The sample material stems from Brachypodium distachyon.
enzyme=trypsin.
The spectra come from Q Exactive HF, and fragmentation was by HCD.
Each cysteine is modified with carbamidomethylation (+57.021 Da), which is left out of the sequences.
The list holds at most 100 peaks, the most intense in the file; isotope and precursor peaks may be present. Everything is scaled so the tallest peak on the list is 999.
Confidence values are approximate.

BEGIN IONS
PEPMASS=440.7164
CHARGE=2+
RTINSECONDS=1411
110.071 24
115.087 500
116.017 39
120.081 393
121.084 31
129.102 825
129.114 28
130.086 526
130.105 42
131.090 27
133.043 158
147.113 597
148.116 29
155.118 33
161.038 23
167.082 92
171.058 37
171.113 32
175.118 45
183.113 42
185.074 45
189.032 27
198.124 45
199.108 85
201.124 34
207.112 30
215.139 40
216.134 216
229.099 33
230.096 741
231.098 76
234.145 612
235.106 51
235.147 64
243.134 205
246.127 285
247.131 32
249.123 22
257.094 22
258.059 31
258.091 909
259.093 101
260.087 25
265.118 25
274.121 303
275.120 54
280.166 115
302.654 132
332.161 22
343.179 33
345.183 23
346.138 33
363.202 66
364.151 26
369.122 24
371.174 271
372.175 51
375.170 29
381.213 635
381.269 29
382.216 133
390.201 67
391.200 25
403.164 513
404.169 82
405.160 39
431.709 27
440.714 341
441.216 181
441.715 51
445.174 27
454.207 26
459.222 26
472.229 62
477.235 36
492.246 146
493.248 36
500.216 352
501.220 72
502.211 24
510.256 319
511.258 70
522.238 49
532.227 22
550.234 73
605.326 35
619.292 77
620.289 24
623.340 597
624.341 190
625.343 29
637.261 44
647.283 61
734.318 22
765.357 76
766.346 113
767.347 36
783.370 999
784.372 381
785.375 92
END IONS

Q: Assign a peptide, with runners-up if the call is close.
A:
#1 PCLEFSK | very strong

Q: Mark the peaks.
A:
m/z 120.081: imm F
m/z 121.084: imm F isotope
m/z 129.102: y1-H2O
m/z 130.086: y1-NH3
m/z 130.105: y1-H2O isotope
m/z 131.090: y1-NH3 isotope
m/z 133.043: imm C(cam)
m/z 147.113: y1
m/z 148.116: y1 isotope
m/z 207.112: internal FS-CO
m/z 215.139: internal LE-CO
m/z 216.134: y2-H2O
m/z 230.096: a2
m/z 231.098: a2 isotope
m/z 234.145: y2
m/z 235.106: internal FS
m/z 235.147: y2 isotope
m/z 243.134: internal LE
m/z 246.127: internal CL-CO
m/z 247.131: internal CL-CO isotope
m/z 258.091: b2
m/z 259.093: b2 isotope
m/z 274.121: internal CL
m/z 343.179: a3
m/z 346.138: internal EFS-H2O
m/z 363.202: y3-H2O
m/z 364.151: internal EFS
m/z 371.174: b3
m/z 372.175: b3 isotope
m/z 381.213: y3
m/z 382.216: y3 isotope
m/z 390.201: internal LEF
m/z 403.164: internal CLE
m/z 404.169: internal CLE isotope
m/z 431.709: p-H2O^2
m/z 440.714: p^2
m/z 441.216: p^2 isotope
m/z 441.715: p^2 2nd isotope
m/z 477.235: internal LEFS
m/z 492.246: y4-H2O
m/z 493.248: y4-H2O isotope
m/z 500.216: b4
m/z 501.220: b4 isotope
m/z 510.256: y4
m/z 511.258: y4 isotope
m/z 550.234: internal CLEF
m/z 605.326: y5-H2O
m/z 619.292: a5
m/z 623.340: y5
m/z 624.341: y5 isotope
m/z 625.343: y5 2nd isotope
m/z 647.283: b5
m/z 734.318: b6
m/z 765.357: y6-H2O
m/z 766.346: y6-NH3
m/z 767.347: y6-NH3 isotope
m/z 783.370: y6
m/z 784.372: y6 isotope
m/z 785.375: y6 2nd isotope

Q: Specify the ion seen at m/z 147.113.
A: The ion at m/z 147.113 is y1, corresponding to the last residue (K), charge 1+.